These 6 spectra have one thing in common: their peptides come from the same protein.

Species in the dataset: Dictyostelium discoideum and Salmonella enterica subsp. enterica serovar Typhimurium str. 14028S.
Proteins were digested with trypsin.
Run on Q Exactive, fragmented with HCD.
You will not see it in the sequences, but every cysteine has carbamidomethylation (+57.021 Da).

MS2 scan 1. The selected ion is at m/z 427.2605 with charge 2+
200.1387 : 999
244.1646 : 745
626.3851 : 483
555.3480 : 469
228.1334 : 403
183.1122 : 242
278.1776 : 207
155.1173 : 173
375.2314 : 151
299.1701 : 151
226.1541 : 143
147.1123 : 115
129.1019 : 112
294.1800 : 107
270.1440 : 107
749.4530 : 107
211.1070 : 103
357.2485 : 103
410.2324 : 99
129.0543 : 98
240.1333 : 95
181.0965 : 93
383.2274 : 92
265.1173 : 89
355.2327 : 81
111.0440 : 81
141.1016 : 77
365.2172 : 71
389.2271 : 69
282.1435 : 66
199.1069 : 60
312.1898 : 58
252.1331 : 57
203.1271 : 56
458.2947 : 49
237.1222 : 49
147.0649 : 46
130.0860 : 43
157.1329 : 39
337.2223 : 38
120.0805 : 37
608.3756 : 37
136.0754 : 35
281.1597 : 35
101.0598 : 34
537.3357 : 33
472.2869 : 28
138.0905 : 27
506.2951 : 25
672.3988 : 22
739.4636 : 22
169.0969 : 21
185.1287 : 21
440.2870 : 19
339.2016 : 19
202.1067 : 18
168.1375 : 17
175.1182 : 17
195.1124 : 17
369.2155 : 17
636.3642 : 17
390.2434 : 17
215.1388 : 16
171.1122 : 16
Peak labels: y1 +K 147.11, y2 +P 244.16, y3 +L 357.25, y4 +T 458.29, y5 +P 555.35, y5++ 278.18, y6 +A 626.39, y7 +L 739.46, b2 +NL 228.13, b3 +A 299.17, y1-H2O 129.10, y1-NH3 130.09, y2-H2O 226.15, y4-H2O 440.29, y5-H2O 537.34, y6-H2O 608.38, b2-NH3 211.11, b3-H2O 281.16, b3-NH3 282.14, a2 200.14, internal AP-CO 141.10, internal LA-CO 157.13, internal AP 169.10, internal PT-CO 171.11, internal PT-H2O 181.10, internal LA 185.13, internal PT 199.11, internal TL 215.14, internal APT-H2O 252.13, internal APT 270.14, internal PTL-H2O 294.18, internal PTL 312.19, internal LAPT 383.23
Proposed sequence: NLAPTLPK
Match confidence: 0.99

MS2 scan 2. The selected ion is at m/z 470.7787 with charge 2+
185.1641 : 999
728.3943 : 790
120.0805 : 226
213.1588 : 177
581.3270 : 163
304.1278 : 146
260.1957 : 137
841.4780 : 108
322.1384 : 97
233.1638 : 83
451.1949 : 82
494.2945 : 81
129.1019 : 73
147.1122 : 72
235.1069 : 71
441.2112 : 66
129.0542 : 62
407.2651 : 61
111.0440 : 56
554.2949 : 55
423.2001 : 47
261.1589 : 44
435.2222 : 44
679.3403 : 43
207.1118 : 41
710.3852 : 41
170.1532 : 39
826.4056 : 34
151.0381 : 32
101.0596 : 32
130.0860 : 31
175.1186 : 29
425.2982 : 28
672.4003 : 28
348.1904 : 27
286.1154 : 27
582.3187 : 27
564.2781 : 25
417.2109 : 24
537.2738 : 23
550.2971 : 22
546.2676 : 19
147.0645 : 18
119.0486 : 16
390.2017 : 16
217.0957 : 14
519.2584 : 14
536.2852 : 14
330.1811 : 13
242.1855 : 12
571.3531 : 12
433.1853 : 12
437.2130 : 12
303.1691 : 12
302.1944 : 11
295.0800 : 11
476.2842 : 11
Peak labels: y1 +K 147.11, y2 +L 260.20, y3 +F 407.27, y4 +S 494.29, y5 +S 581.33, y6 +F 728.39, y7 +I 841.48, b2 +VI 213.16, y1-H2O 129.10, y1-NH3 130.09, y2-H2O 242.19, y4-H2O 476.28, y6-H2O 710.39, a2 185.16, internal FS-CO 207.11, internal FS-H2O 217.10, internal IF-CO 233.16, internal FS 235.11, internal IF 261.16, internal FSS-H2O 304.13, internal FSS 322.14, internal IFS-H2O 330.18, internal IFS 348.19, internal IFSS 435.22, imm F 120.08
Proposed sequence: VIFSSFLK
Match confidence: 0.99

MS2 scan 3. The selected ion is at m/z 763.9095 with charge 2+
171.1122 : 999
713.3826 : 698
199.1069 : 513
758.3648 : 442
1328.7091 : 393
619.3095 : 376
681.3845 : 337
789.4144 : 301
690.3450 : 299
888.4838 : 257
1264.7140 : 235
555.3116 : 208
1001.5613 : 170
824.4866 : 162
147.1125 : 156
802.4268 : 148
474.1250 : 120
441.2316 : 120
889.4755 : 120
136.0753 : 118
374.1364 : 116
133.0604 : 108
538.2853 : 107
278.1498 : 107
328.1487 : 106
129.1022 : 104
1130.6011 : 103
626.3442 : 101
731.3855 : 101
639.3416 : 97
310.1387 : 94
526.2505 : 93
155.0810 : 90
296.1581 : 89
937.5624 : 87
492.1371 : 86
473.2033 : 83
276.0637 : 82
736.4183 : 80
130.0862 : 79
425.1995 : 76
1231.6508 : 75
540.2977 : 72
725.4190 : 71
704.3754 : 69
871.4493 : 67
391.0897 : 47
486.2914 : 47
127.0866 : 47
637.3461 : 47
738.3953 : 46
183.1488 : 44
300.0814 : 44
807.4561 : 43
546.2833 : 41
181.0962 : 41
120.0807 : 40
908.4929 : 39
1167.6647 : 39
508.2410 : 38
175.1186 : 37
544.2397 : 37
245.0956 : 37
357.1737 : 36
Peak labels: y1 +K 147.11, y5 619.31, y6 +A 690.35, y7 +V 789.41, y8 +V 888.48, y9 +I 1001.56, y10 +E 1130.60, y11 +T 1231.65, y12 +P 1328.71, y13++ +P 713.38, b2 +TP 199.11, b3 +P 296.16, b5 +TE 526.25, b6 +I 639.34, b7 +V 738.40, b9 +VA 908.49, y1-H2O 129.10, y1-NH3 130.09, y5-CH4SO 555.31, y6-CH4SO 626.34, y7-CH4SO 725.42, y8-CH4SO 824.49, y8-NH3 871.45, y9-CH4SO 937.56, y12-CH4SO 1264.71, y13-CH4SO++ 681.38, y13-H2O++ 704.38, b2-H2O 181.10, b3-H2O 278.15, b5-H2O 508.24, a2 171.11, internal PM[Oxidation] 245.10, internal PTE-H2O 310.14, internal PTE 328.15, internal PM[Oxidation]E 374.14, internal PPTE 425.20, internal PTEI 441.23, internal PM[Oxidation]EV 473.20, internal PPTEI 538.29, internal PTEIV 540.30
Proposed sequence: TPPTEIVVAPM[Oxidation]EVK
Match confidence: 0.99

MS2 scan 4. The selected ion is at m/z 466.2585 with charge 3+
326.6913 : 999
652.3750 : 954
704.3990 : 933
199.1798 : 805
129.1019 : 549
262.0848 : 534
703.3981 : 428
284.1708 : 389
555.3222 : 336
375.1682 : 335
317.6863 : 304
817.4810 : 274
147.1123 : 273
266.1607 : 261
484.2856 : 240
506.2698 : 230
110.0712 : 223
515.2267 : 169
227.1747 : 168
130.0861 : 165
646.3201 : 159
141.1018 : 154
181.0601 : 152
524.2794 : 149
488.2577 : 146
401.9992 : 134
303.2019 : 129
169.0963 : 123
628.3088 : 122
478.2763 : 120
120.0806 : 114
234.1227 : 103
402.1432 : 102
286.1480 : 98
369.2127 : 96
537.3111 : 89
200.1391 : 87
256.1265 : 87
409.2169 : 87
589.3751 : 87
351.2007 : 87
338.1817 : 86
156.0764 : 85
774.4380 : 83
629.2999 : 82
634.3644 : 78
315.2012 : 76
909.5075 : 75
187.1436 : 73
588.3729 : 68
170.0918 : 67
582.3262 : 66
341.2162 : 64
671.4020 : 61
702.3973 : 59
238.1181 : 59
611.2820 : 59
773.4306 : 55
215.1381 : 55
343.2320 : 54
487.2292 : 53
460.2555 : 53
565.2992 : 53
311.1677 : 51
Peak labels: y1 +K 147.11, y2 +H 284.17, y4 +SI 484.29, y5 +A 555.32, y6 +P 652.38, y6++ 326.69, y9 +TGV 909.51, b2 +NM[Oxidation] 262.08, b3 +I 375.17, b6 +ITG 646.32, y1-H2O 129.10, y1-NH3 130.09, y2-H2O 266.16, y5-H2O 537.31, y6-H2O 634.36, y6-H2O++ 317.69, b3-CH4SO 311.17, b6-CH4SO 582.33, b6-H2O 628.31, b6-NH3 629.30, prec-H2O+++ 460.26, internal PA-CO 141.10, internal PA 169.10, internal IT-CO 187.14, internal II-CO 199.18, internal IT 215.14, internal II 227.17, internal PAS-H2O 238.12, internal PAS 256.13, internal SIH 338.18, internal PASI 369.21, internal ASIH 409.22, internal PASIH 506.27, imm H 110.07
Proposed sequence: NM[Oxidation]IITGVPASIHK
Match confidence: 0.99

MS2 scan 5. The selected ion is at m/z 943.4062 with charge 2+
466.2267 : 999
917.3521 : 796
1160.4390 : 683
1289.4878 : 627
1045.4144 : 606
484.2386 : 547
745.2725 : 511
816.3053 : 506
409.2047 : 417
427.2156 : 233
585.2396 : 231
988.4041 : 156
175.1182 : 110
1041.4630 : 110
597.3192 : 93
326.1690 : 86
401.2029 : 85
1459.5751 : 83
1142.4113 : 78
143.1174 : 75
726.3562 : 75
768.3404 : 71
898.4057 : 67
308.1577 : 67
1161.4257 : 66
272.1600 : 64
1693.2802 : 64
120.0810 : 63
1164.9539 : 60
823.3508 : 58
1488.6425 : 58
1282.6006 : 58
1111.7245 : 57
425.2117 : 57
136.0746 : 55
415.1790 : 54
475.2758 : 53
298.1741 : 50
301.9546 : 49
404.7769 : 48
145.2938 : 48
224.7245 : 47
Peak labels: y1 +R 175.12, y3 +YS 425.21, y4 +C 585.24, y5 +C 745.27, y6 +A 816.31, y7 +T 917.35, y8 +A 988.40, y9 +G 1045.41, y10 +D 1160.44, y11 +E 1289.49, y13 +GL 1459.58, b3 +[Gln->pyro-Glu]-QTI 326.17, b4 +T 427.22, b5 +G 484.24, b6 +L 597.32, b7 +E 726.36, b9 +DG 898.41, y10-H2O 1142.41, b3-H2O 308.16, b4-H2O 409.20, b5-H2O 466.23, a3 298.17, internal ITG 272.16, internal TGLE 401.20, internal GLED 415.18, imm Y 136.07
Proposed sequence: [Gln->pyro-Glu]-QTITGLEDGATACCYSR
Match confidence: 0.99

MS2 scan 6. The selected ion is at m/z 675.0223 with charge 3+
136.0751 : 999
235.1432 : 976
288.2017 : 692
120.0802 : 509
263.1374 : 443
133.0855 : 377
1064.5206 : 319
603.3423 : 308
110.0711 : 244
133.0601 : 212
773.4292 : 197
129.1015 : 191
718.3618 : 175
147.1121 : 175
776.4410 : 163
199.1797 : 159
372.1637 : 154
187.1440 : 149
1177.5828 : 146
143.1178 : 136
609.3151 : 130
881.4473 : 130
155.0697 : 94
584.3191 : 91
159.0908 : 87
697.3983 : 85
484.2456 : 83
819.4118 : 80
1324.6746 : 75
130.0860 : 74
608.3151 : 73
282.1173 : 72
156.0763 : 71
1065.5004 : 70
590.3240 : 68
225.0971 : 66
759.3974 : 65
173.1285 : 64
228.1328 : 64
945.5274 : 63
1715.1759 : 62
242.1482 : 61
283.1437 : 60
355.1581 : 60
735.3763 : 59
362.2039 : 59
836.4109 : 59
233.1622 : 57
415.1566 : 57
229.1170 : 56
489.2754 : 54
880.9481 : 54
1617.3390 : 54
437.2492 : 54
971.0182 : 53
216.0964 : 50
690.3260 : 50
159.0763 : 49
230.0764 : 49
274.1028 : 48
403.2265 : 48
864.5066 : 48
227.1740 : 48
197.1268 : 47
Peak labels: y2 +IR 288.20, y3 +D 403.23, y5 +SI 603.34, y6 +D 718.36, y7 +T 819.41, y10 +GST 1064.52, y11 +I 1177.58, y12 +F 1324.67, y16++ 880.95, b2 +YV 263.14, b3 +V 362.20, a2 235.14, internal SH 225.10, internal ID 229.12, internal SHF 372.16, internal VISH 437.25, imm H 110.07, imm F 120.08, imm Y 136.08
Proposed sequence: YVVISHFIGSTTDSIDIR
Match confidence: 0.99

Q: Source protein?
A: WD40 repeat-containing protein (DDB_G0293070, Q54CB5, Dictyostelium discoideum).